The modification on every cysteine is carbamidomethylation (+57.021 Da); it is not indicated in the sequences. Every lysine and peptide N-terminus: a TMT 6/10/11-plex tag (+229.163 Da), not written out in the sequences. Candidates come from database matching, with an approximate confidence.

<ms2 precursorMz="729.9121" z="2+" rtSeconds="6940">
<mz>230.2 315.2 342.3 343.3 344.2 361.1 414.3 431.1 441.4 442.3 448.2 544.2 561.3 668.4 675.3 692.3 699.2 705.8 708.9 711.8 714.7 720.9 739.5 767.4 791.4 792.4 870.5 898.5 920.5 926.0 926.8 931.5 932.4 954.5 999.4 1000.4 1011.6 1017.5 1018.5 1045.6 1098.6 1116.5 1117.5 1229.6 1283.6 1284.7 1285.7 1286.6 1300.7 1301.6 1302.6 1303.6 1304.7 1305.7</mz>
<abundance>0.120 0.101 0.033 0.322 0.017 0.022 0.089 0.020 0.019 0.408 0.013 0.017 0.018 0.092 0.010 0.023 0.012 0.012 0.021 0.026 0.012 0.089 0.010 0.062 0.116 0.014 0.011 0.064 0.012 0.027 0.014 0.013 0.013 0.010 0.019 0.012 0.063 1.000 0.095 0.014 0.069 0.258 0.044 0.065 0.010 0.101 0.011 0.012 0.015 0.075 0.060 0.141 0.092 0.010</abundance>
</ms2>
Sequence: LVPEVMLSGER
ID confidence: 99%
Mods: only the fixed ones; Formula: C61[13C]4H112N15[15N]O19S; Calculated monoisotopic mass: 1457.8115 Da; Precursor error: -1.3 ppm; Matched intensity: 74%; Protein's organism: Homo sapiens
Fragment matches: 1017.5 -> y9+ | 442.3 -> b2+ | 343.3 -> b1+ | 1116.5 -> y10+ | 791.4 -> y7+ | 1284.7 -> b10+ | 315.2 -> a1+ | 1018.5 -> y9+ isotope | 668.4 -> b4+ | 414.3 -> a2+ | 720.9 -> p-H2O++ | 898.5 -> b6+ | 1011.6 -> b7+ | 767.4 -> b5+ | 1117.5 -> y10+ isotope | 692.3 -> y6+ | 361.1 -> y3+ | 792.4 -> y7+ isotope | 448.2 -> y4+ | 1285.7 -> b10+ isotope

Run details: Sample species: Homo sapiens. The proteins underwent trypsin digestion. Acquisition: CID on Orbitrap Fusion. Fragment masses are of low resolution, good to about 0.5 m/z.